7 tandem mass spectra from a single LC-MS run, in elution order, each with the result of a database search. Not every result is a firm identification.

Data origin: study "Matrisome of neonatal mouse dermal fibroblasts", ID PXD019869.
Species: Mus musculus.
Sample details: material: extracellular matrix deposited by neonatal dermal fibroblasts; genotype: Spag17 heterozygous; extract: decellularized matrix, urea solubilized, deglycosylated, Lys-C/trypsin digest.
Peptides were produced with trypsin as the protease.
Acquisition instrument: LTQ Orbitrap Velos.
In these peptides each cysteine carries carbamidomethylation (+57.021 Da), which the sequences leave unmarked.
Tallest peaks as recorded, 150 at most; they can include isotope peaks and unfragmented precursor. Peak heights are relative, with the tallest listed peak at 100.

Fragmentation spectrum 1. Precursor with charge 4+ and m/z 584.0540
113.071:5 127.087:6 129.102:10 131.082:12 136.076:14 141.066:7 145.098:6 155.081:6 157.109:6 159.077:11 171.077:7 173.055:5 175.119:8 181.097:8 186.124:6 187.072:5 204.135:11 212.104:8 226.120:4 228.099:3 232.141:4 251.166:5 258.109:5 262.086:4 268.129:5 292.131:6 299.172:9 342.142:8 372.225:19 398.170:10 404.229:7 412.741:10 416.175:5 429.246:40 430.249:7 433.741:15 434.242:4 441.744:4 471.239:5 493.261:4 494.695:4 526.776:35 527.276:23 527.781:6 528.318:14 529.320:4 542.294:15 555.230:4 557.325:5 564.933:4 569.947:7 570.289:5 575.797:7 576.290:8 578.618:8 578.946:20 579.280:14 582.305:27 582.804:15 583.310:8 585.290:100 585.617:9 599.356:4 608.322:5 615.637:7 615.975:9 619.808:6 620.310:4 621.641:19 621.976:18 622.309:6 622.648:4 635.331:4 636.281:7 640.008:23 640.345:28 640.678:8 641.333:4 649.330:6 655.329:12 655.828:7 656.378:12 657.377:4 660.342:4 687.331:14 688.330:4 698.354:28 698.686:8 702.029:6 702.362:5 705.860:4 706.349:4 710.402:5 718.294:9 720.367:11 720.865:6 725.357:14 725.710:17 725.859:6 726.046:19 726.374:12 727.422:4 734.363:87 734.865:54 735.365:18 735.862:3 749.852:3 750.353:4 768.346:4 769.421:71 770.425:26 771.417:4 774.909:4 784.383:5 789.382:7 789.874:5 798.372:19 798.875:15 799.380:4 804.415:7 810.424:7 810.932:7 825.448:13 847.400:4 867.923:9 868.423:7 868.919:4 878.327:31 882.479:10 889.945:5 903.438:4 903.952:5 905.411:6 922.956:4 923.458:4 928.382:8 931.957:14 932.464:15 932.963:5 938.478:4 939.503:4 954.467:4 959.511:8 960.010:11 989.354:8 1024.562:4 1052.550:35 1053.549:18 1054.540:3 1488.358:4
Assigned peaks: 204.135 y2+, 372.225 y4+, 429.246 y5+, 528.318 y6+, 599.356 y7+, 656.378 y8+, 769.421 y9+, 433.741 y10++, 774.909 y17++, 810.424 y18++, 959.511 y21++, 640.008 y21+++, 1052.550 y23++, 702.029 y23+++, 526.776 y23++++, 725.710 y24+++, 159.077 b2+, 416.175 b5+, 649.330 b14++, 705.860 b15++, 734.363 b16++, 867.923 b19++, 578.946 b19+++, 903.438 b20++, 129.102 y1-H2O+, 186.124 y2-H2O+, 141.066 b2-H2O+, 212.104 b3-H2O+, 398.170 b5-H2O+, 768.346 b9-NH3+, 725.357 b16-H2O++, 131.082 a2+, 127.087 internal GP-CO, 155.081 internal GP, 171.077 internal P[+15.9949]G, 187.072 internal GE, 226.120 internal GPA, 258.109 internal AGE, 268.129 internal P[+15.9949]GP, 299.172 internal P[+15.9949]GK, 430.249 y5+ isotope, 434.242 y10++ isotope, 529.320 y6+ isotope, 579.280 b19+++ isotope, 640.345 y21+++ isotope, 640.678 y21+++ 2nd isotope, 657.377 y8+ isotope, 702.362 y23+++ isotope, 725.859 b16-H2O++ isotope, 726.046 y24+++ isotope, 726.374 y24+++ 2nd isotope, 734.865 b16++ isotope, 735.365 b16++ 2nd isotope, 735.862 b16++ 3rd isotope, 770.425 y9+ isotope, 810.932 y18++ isotope, 868.423 b19++ isotope, 868.919 b19++ 2nd isotope, 960.010 y21++ isotope
Best hit: GTAGEP[+15.9949]GKAGERGLP[+15.9949]GPP[+15.9949]GAVGPAGK
Confidence: leaning
Runners-up: none in contention

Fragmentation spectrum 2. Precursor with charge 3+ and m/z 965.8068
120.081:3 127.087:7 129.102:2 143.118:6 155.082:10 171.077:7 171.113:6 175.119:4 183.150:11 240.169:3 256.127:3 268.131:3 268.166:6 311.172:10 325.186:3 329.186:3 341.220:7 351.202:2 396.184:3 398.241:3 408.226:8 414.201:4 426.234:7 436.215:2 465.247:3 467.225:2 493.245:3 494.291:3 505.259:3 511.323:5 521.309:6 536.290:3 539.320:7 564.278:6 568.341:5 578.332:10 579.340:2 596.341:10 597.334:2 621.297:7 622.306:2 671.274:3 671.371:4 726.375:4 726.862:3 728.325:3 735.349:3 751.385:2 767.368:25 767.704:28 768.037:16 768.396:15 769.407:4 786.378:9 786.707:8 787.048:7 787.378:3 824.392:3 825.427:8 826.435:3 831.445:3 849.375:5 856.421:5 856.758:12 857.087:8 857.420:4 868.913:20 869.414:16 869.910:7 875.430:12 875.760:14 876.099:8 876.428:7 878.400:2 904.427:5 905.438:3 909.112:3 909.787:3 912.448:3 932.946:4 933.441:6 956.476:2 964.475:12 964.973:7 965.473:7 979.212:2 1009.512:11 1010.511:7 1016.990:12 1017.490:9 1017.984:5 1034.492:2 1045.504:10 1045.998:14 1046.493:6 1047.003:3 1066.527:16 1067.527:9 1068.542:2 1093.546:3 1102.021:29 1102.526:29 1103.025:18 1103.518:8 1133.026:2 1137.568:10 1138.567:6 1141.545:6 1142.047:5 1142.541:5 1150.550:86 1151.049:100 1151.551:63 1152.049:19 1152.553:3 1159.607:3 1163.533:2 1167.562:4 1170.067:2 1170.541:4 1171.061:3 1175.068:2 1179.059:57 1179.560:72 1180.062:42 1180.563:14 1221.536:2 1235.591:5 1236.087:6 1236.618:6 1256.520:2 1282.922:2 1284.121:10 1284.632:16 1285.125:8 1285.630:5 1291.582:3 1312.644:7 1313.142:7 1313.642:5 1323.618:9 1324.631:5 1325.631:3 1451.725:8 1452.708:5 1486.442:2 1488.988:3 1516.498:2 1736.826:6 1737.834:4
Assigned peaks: 175.119 y1+, 768.396 y8+, 825.427 y9+, 912.448 y10+, 1009.512 y11+, 505.259 y11++, 1066.527 y12+, 1137.568 y13+, 1323.618 y15+, 1451.725 y16+, 726.375 y16++, 1736.826 y19+, 868.913 y19++, 904.427 y20++, 932.946 y21++, 1016.990 y23++, 1045.504 y24++, 1102.021 y25++, 1150.550 y26++, 1179.059 y27++, 1235.591 y28++, 1284.121 y29++, 1312.644 y30++, 875.430 y30+++, 909.112 y31+++, 171.113 b2+, 329.186 b4+, 426.234 b5+, 539.320 b6+, 596.341 b7+, 1159.607 b14+, 751.385 y8-NH3+, 1141.545 y26-H2O++, 1170.067 y27-H2O++, 1170.541 y27-NH3++, 311.172 b4-H2O+, 408.226 b5-H2O+, 521.309 b6-H2O+, 578.332 b7-H2O+, 143.118 a2+, 398.241 a5+, 511.323 a6+, 568.341 a7+, 127.087 internal GP-CO, 155.082 internal GP, 171.077 internal P[+15.9949]G, 256.127 internal TGP, 268.131 internal GPP[+15.9949], 268.166 internal GPI, 325.186 internal GPIG, 414.201 internal P[+15.9949]GDK, 467.225 internal P[+15.9949]GPAGA, 579.340 b7-H2O+ isotope, 826.435 y9+ isotope, 869.414 y19++ isotope, 869.910 y19++ 2nd isotope, 875.760 y30+++ isotope, 876.099 y30+++ 2nd isotope, 876.428 y30+++ 3rd isotope, 933.441 y21++ isotope, 1010.511 y11+ isotope, 1017.490 y23++ isotope, 1017.984 y23++ 2nd isotope, 1045.998 y24++ isotope, 1046.493 y24++ 2nd isotope, 1047.003 y24++ 3rd isotope, 1067.527 y12+ isotope, 1102.526 y25++ isotope, 1103.025 y25++ 2nd isotope, 1103.518 y25++ 3rd isotope, 1138.567 y13+ isotope, 1142.047 y26-H2O++ isotope, 1142.541 y26-H2O++ 2nd isotope, 1151.049 y26++ isotope, 1151.551 y26++ 2nd isotope, 1152.049 y26++ 3rd isotope, 1179.560 y27++ isotope, 1180.062 y27++ 2nd isotope, 1180.563 y27++ 3rd isotope, 1236.087 y28++ isotope, 1284.632 y29++ isotope, 1285.125 y29++ 2nd isotope, 1285.630 y29++ 3rd isotope, 1313.142 y30++ isotope, 1313.642 y30++ 2nd isotope, 1324.631 y15+ isotope, 1325.631 y15+ 2nd isotope, 1737.834 y19+ isotope
Best hit: GLTGPIGPP[+15.9949]GPAGAP[+15.9949]GDKGEAGPSGPP[+15.9949]GPTGAR
Confidence: leaning
Runners-up: none in contention

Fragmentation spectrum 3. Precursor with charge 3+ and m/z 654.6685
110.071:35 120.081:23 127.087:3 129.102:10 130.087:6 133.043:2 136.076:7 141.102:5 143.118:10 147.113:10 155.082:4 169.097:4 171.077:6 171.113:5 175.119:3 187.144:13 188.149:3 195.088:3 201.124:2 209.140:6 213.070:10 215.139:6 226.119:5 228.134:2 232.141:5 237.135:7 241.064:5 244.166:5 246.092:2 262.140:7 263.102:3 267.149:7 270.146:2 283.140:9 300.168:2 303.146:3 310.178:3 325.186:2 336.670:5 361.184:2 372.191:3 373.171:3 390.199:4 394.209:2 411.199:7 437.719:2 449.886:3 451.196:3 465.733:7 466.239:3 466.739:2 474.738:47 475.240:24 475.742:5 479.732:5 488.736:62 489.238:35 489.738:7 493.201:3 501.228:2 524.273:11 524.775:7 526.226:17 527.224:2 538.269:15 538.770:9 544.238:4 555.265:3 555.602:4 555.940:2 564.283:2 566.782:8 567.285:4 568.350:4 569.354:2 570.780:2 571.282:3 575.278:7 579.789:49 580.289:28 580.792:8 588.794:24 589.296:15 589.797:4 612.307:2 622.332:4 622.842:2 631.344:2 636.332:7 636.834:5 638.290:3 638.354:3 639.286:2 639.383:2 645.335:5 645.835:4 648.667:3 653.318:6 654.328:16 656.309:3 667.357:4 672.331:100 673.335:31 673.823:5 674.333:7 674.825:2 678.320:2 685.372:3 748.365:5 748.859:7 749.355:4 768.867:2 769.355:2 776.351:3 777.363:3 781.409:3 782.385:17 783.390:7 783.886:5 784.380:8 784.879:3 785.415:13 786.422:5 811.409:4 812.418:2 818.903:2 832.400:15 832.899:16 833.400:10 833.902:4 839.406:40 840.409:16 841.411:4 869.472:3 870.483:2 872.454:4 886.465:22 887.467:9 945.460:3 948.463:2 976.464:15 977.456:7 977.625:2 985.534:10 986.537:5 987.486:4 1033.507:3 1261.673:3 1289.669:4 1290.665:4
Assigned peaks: 147.113 y1+, 262.140 y2+, 390.199 y3+, 575.278 y5+, 672.331 y6+, 336.670 y6++, 785.415 y7+, 886.465 y8+, 985.534 y9+, 667.357 b5+, 782.385 b6+, 839.406 b7+, 976.464 b8+, 488.736 b8++, 538.269 b9++, 588.794 b10++, 1289.669 b11+, 645.335 b11++, 129.102 y1-H2O+, 130.087 y1-NH3+, 372.191 y3-H2O+, 373.171 y3-NH3+, 501.228 y4-NH3+, 303.146 b2-NH3+, 411.199 b7-H2O++, 479.732 b8-H2O++, 579.789 b10-H2O++, 636.332 b11-H2O++, 811.409 a7+, 1261.673 a11+, 127.087 internal PG-CO, 155.082 internal PG, 187.144 internal TI-CO, 195.088 internal GH, 201.124 internal LS, 209.140 internal HV-CO, 215.139 internal TI, 237.135 internal HV, 283.140 internal PGQ, 526.226 internal PGQQD, 110.071 Imm-H, 120.081 Imm-F, 136.076 Imm-Y, 188.149 internal TI-CO isotope, 489.238 b8++ isotope, 489.738 b8++ 2nd isotope, 538.770 b9++ isotope, 580.289 b10-H2O++ isotope, 580.792 b10-H2O++ 2nd isotope, 589.296 b10++ isotope, 589.797 b10++ 2nd isotope, 636.834 b11-H2O++ isotope, 645.835 b11++ isotope, 673.335 y6+ isotope, 674.333 y6+ 2nd isotope, 783.390 b6+ isotope, 786.422 y7+ isotope, 812.418 a7+ isotope, 840.409 b7+ isotope, 841.411 b7+ 2nd isotope, 887.467 y8+ isotope, 986.537 y9+ isotope, 1290.665 b11+ isotope
Best hit: YRFLSN[+0.9840]GHVTIPGQQDK picked at isotope +1
Confidence: fairly confident
Runners-up: none in contention
Mods: deamidation on N6
Calculated mass: 1959.9803 Da
Bonds covered: 11 of 16
Taxon: Mus musculus
Order not shown by the fragments: Y1-S5, G13-Q14

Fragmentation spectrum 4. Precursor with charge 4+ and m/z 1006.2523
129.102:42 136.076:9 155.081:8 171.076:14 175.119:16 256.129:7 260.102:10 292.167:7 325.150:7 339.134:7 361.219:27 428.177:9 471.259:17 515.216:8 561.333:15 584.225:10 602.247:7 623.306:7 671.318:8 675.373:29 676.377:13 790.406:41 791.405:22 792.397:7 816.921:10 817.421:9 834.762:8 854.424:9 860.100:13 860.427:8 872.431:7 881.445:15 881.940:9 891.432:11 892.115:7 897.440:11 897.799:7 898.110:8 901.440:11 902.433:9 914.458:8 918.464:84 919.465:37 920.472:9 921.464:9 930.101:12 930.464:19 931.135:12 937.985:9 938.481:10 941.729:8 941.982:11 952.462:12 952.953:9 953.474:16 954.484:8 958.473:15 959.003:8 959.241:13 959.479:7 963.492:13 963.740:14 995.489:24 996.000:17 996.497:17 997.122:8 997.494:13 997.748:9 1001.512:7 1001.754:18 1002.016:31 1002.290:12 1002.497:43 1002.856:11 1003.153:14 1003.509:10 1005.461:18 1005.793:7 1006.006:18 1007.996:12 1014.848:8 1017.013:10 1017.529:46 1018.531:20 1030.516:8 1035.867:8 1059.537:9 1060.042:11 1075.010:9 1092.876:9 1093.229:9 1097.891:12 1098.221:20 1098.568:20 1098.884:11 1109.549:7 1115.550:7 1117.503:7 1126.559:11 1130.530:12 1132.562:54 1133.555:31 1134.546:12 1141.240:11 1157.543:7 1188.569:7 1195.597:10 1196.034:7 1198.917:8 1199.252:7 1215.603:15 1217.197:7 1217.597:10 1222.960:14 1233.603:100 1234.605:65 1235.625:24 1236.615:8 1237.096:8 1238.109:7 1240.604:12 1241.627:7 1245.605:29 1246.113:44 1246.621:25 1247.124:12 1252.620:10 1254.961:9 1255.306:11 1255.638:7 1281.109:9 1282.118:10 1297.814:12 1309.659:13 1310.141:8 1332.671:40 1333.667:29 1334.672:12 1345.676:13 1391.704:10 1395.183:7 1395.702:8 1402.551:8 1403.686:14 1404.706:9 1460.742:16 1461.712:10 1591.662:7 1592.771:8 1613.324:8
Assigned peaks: 175.119 y1+, 361.219 y3+, 561.333 y5+, 675.373 y6+, 790.406 y7+, 918.464 y8+, 1017.529 y9+, 1132.562 y10+, 1233.603 y11+, 1332.671 y12+, 1460.742 y13+, 952.462 y17++, 1245.605 y22++, 1309.659 y23++, 1097.891 y29+++, 428.177 b5+, 515.216 b6+, 602.247 b7+, 1126.559 b12+, 1240.604 b13+, 1403.686 b14+, 816.921 b16++, 881.445 b17++, 937.985 b18++, 995.489 b19++, 1059.537 b20++, 1215.603 b23++, 1281.109 b24++, 854.424 b24+++, 901.440 y8-NH3+, 1115.550 y10-NH3+, 1007.996 y18-NH3++, 1237.096 y22-NH3++, 339.134 b4-H2O+, 584.225 b7-H2O+, 1109.549 b12-NH3+, 872.431 b17-H2O++, 1001.512 precursor-H2O++++, 1001.754 precursor-NH3++++, 1006.006 precursor++++, 256.129 internal SPA, 292.167 internal YK, 471.259 internal PASSK, 671.318 internal PSQMQV, 136.076 Imm-Y, 676.377 y6+ isotope, 791.405 y7+ isotope, 817.421 b16++ isotope, 881.940 b17++ isotope, 919.465 y8+ isotope, 920.472 y8+ 2nd isotope, 938.481 b18++ isotope, 1018.531 y9+ isotope, 1060.042 b20++ isotope, 1098.221 y29+++ isotope, 1234.605 y11+ isotope, 1246.113 y22++ isotope, 1246.621 y22++ 2nd isotope, 1247.124 y22++ 3rd isotope, 1333.667 y12+ isotope, 1334.672 y12+ 2nd isotope
Best hit: GDSPASSKPVSINYKTEIDKPSQMQVTDVQDNSISVR picked at isotope +1
Confidence: fairly confident
Runners-up: none in contention
Mods: none
Calculated mass: 4019.9746 Da
Bonds covered: 25 of 36
Taxon: Mus musculus
Order not shown by the fragments: G1-A5, P9-I12, P21-Q23, S33-I34, S35-V36

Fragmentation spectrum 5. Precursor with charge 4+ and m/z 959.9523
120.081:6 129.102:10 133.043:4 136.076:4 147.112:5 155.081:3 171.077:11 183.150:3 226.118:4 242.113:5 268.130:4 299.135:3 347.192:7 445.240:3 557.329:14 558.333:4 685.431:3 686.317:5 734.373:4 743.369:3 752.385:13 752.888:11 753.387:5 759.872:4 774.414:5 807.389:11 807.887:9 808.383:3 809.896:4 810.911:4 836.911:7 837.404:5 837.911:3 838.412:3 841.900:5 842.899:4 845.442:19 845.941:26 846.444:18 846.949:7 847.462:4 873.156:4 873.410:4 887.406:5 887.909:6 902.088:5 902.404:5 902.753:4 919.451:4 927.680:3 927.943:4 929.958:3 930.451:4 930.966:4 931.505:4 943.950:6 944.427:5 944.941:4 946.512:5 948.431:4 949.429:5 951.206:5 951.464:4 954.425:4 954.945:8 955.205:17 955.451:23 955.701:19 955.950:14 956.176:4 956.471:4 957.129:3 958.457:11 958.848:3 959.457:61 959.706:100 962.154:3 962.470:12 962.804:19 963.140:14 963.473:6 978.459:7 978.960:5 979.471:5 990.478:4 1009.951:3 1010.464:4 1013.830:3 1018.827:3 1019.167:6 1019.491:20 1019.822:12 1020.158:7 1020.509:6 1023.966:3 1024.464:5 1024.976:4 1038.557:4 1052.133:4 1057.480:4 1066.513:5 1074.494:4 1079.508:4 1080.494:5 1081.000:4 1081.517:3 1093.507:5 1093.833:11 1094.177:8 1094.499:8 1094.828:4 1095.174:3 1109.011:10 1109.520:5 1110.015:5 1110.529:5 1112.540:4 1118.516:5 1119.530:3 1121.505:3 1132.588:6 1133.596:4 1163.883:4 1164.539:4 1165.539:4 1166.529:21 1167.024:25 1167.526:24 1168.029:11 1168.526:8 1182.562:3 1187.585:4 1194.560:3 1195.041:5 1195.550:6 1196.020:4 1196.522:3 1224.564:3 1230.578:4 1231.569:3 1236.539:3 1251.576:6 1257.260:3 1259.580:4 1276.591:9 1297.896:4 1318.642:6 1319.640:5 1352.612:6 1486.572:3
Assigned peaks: 147.112 y1+, 347.192 y3+, 557.329 y5+, 685.431 y6+, 845.442 y7+, 946.512 y8+, 1132.588 y9+, 1318.642 y11+, 752.385 y13++, 809.896 y14++, 1020.509 b8+, 686.317 b11++, 807.389 b13++, 887.406 b14++, 943.950 b15++, 1023.966 b16++, 1080.494 b17++, 1109.011 b18++, 1166.529 b19++, 1195.041 b20++, 1093.507 b27+++, 129.102 y1-H2O+, 743.369 y13-H2O++, 954.945 precursor-H2O++++, 955.205 precursor-NH3++++, 959.457 precursor++++, 133.043 Imm-C(cam), 136.076 Imm-Y, 558.333 y5+ isotope, 752.888 y13++ isotope, 753.387 y13++ 2nd isotope, 807.887 b13++ isotope, 808.383 b13++ 2nd isotope, 846.444 y7+ isotope, 887.909 b14++ isotope, 955.451 precursor-NH3++++ isotope, 955.701 precursor-NH3++++ 2nd isotope, 955.950 precursor-NH3++++ 3rd isotope, 959.706 precursor++++ isotope, 1024.464 b16++ isotope, 1081.000 b17++ isotope, 1093.833 b27+++ isotope, 1109.520 b18++ isotope, 1110.015 b18++ 2nd isotope, 1133.596 y9+ isotope, 1167.024 b19++ isotope, 1167.526 b19++ 2nd isotope, 1168.029 b19++ 3rd isotope, 1195.550 b20++ isotope, 1319.640 y11+ isotope
Best hit: WRRPHETGGYMLECLCLGN[+0.9840]GKGEWTCKPIAEK picked at isotope +2
Confidence: fairly confident
Runners-up: none in contention
Mods: deamidation on N19
Calculated mass: 3833.7899 Da
Bonds covered: 18 of 31
Taxon: Mus musculus
Order not shown by the fragments: W1-G8, G9-M11, L12-E13, G22-E23, P28-I29, A30-E31

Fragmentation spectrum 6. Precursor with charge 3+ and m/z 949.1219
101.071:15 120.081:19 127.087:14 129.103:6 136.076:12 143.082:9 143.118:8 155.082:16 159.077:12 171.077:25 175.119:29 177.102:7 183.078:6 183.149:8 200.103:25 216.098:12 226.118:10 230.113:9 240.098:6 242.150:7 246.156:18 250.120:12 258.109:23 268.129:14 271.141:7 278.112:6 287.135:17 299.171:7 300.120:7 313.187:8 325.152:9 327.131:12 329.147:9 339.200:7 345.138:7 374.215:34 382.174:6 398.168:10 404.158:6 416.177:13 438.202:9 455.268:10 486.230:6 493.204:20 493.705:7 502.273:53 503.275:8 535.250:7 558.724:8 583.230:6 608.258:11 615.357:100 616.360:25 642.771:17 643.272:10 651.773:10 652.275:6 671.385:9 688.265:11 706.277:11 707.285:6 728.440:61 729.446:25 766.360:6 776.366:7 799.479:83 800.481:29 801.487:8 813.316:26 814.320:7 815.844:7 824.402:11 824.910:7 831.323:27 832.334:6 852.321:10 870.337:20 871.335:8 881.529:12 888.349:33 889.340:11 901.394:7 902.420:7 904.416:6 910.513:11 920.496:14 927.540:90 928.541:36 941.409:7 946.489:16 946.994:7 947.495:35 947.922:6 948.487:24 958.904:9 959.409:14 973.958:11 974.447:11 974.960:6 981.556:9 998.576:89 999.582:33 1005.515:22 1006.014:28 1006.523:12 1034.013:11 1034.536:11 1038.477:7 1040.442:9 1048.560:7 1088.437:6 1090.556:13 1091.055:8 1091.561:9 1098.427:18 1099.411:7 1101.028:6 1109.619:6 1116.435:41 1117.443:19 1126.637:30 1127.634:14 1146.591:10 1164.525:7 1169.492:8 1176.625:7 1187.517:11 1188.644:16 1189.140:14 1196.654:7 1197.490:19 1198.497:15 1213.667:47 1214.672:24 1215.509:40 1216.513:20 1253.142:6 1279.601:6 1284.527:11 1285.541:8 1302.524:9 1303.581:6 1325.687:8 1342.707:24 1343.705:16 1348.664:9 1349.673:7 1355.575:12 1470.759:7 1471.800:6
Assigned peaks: none made
Best hit: unknown

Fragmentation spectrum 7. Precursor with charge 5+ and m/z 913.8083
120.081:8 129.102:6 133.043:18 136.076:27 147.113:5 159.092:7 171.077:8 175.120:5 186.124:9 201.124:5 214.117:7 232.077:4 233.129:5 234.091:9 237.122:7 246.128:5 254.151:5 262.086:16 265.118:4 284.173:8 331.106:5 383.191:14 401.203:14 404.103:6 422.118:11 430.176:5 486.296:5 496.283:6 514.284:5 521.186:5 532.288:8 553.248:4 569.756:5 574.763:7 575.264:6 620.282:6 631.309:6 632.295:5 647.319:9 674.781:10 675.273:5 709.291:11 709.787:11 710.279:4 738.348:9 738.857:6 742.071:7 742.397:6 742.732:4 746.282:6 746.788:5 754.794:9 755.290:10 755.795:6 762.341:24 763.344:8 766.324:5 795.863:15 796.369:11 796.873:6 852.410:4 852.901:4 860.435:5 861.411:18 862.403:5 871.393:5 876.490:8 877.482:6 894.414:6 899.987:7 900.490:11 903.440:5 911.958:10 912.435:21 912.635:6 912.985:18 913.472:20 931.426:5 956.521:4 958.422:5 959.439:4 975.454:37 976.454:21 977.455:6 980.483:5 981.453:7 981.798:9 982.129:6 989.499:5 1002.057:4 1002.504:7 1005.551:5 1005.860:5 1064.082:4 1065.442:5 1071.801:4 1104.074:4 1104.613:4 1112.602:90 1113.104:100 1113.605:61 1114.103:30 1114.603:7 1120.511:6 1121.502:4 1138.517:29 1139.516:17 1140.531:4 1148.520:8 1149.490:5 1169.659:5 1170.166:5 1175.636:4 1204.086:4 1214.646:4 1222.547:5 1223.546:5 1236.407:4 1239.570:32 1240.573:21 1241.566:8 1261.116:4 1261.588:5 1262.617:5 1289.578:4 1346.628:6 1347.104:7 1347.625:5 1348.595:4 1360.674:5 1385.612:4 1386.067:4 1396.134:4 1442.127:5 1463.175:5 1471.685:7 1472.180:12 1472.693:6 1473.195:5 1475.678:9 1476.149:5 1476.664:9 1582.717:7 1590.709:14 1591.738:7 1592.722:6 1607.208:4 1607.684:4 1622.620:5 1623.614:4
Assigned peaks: 147.113 y1+, 284.173 y2+, 532.288 y4+, 647.319 y5+, 762.341 y6+, 861.411 y7+, 975.454 y8+, 1138.517 y9+, 569.756 y9++, 1239.570 y10+, 620.282 y10++, 1582.717 y13+, 1471.685 y24++, 981.453 y24+++, 262.086 b2+, 422.118 b3+, 521.186 b4+, 674.781 b12++, 754.794 b13++, 129.102 y1-H2O+, 514.284 y4-H2O+, 958.422 y8-NH3+, 1120.511 y9-H2O+, 1222.547 y10-NH3+, 1463.175 y24-NH3++, 404.103 b3-H2O+, 746.282 b13-NH3++, 133.043 a1+, 234.091 a2+, 186.124 internal NV-CO, 214.117 internal NV, 232.077 internal AC, 237.122 internal TY-CO, 265.118 internal TY, 120.081 Imm-F, 136.076 Imm-Y, 159.092 Imm-W, 746.788 b13-NH3++ isotope, 755.290 b13++ isotope, 755.795 b13++ 2nd isotope, 763.344 y6+ isotope, 976.454 y8+ isotope, 977.455 y8+ 2nd isotope, 1139.516 y9+ isotope, 1223.546 y10-NH3+ isotope, 1240.573 y10+ isotope, 1241.566 y10+ 2nd isotope, 1472.180 y24++ isotope, 1472.693 y24++ 2nd isotope, 1473.195 y24++ 3rd isotope
Best hit: CTCVGNGRGEWACIPYSQLRDQCIVDDITYNVN[+0.9840]DTFHK picked at isotope +2
Confidence: fairly confident
Runners-up: none in contention
Mods: deamidation on N33
Calculated mass: 4562.0148 Da
Bonds covered: 16 of 37
Taxon: Mus musculus
Order not shown by the fragments: C1-T2, G5-A12, P15-V25, D26-I28, T35-F36